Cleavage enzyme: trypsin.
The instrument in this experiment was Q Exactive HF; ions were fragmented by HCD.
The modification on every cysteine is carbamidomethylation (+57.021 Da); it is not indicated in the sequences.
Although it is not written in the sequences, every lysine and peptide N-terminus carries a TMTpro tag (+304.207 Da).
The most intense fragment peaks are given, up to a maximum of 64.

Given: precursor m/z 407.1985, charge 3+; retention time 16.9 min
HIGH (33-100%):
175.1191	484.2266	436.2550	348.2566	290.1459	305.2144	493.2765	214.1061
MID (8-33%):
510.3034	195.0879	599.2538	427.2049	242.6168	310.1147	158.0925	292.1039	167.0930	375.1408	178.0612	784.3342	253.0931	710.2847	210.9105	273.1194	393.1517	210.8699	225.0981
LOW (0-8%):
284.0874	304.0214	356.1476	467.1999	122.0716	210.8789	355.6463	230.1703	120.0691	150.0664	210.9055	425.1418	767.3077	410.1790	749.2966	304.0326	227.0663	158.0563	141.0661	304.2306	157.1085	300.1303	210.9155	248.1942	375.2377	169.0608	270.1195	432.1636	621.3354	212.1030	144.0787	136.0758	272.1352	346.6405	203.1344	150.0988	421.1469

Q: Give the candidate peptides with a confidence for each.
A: MGQDGHDR [very high]

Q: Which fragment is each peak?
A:
* 157.1085 = y1-18
* 158.0925 = y1-17
* 167.0930 = internal GH-28
* 175.1191 = y1
* 195.0879 = internal GH
* 214.1061 = y3^2
* 225.0981 = internal HD-28
* 242.6168 = y4^2
* 253.0931 = internal HD
* 272.1352 = y2-18
* 273.1194 = y2-17
* 290.1459 = y2
* 300.1303 = y5^2
* 305.2144 = cleaved tag
* 310.1147 = internal DGH
* 355.6463 = y6-17^2
* 410.1790 = y3-17
* 425.1418 = internal DGHD
* 427.2049 = y3
* 436.2550 = b1
* 467.1999 = y4-17
* 484.2266 = y4
* 493.2765 = b2
* 599.2538 = y5
* 621.3354 = b3
* 710.2847 = y6-17
* 767.3077 = y7-17
* 784.3342 = y7

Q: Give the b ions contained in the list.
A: b1, b2 and b3.

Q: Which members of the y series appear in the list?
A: y1, y2, y3, y4, y5 and y7.

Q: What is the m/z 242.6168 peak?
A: That's y4^2 at m/z 242.6168, in other words the last 4 residues (GHDR), charge 2+.

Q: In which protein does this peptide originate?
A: Methylmalonyl-CoA mutase, mitochondrial (Mmut, D3ZKG1), residues 705 to 712.